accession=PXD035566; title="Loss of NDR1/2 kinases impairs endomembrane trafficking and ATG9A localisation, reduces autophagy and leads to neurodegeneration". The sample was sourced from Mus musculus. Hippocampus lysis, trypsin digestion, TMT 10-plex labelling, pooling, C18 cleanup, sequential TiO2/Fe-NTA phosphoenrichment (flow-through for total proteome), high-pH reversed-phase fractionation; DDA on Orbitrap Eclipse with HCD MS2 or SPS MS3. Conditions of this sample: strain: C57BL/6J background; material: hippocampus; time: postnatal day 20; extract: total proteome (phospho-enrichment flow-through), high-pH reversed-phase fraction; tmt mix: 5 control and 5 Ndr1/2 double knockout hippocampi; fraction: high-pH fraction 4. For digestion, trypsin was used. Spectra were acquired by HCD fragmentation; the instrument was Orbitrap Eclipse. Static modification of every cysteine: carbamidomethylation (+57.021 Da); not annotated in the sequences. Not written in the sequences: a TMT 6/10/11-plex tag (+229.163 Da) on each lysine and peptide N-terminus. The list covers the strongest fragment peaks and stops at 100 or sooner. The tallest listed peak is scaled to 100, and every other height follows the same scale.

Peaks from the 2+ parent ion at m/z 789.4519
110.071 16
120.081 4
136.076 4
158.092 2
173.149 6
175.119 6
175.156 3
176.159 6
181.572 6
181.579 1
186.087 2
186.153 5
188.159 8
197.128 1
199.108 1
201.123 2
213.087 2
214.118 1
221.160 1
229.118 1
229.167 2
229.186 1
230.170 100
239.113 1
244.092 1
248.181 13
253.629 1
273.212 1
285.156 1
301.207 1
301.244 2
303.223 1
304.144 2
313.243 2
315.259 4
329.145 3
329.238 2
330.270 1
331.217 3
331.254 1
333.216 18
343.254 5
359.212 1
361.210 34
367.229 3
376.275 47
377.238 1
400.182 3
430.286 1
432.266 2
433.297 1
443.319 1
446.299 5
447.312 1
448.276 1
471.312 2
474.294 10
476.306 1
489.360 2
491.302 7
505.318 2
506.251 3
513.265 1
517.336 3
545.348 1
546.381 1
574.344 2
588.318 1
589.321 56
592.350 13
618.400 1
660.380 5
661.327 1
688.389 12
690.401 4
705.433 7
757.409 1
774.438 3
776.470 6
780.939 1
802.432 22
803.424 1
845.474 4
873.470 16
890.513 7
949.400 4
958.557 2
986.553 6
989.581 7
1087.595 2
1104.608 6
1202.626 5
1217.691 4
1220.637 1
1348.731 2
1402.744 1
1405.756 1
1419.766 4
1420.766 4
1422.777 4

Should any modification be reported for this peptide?
No, none to report.

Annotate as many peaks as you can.
* 376.28 = y1 +K
* 491.30 = y2 +D
* 592.35 = y3 +T
* 705.43 = y4 +L
* 776.47 = y5 +A
* 890.51 = y6 +N
* 989.58 = y7 +V
* 1104.61 = y8 +D
* 1217.69 = y9 +I
* 361.21 = b1 +M
* 474.29 = b2 +I
* 589.32 = b3 +D
* 688.39 = b4 +V
* 802.43 = b5 +N
* 873.47 = b6 +A
* 986.55 = b7 +L
* 1087.60 = b8 +T
* 1202.63 = b9 +D
* 574.34 = y3-H2O
* 333.22 = a1
* 446.30 = a2
* 774.44 = a5
* 845.47 = a6
* 958.56 = a7
* 780.94 = precursor-NH3++
* 158.09 = internal NA-CO
* 186.09 = internal NA
* 201.12 = internal ID-CO
* 214.12 = internal VN
* 229.12 = internal ID
* 285.16 = internal VNA
* 329.15 = internal DVN
* 400.18 = internal DVNA
* 230.17 = tag ion

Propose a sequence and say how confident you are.
MIDVNALTDK - 99%

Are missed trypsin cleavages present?
Missed sites: 0.

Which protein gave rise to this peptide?
Xaa-Pro aminopeptidase 1 (Xpnpep1, Q6P1B1), residues 571 to 580.